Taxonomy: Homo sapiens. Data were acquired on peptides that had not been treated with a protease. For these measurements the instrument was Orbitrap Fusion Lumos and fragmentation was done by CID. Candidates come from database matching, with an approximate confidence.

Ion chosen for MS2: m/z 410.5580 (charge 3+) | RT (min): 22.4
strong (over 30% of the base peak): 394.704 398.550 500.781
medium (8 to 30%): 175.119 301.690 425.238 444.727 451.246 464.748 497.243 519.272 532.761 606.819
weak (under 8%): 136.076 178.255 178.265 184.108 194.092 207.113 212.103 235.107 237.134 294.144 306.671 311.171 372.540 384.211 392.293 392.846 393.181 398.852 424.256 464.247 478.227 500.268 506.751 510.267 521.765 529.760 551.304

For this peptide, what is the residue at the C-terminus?
R, arginine.

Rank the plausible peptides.
QTVLPGRSSER (prob. 0.99)

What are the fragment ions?
175.119: y1, 212.103: b2-18, 311.171: b3-18, 394.704: y7(2+), 424.256: b4-18, 425.238: b4-17, 451.246: y8(2+), 478.227: y4, 500.781: y9(2+), 519.272: b10-18(2+), 551.304: y10(2+)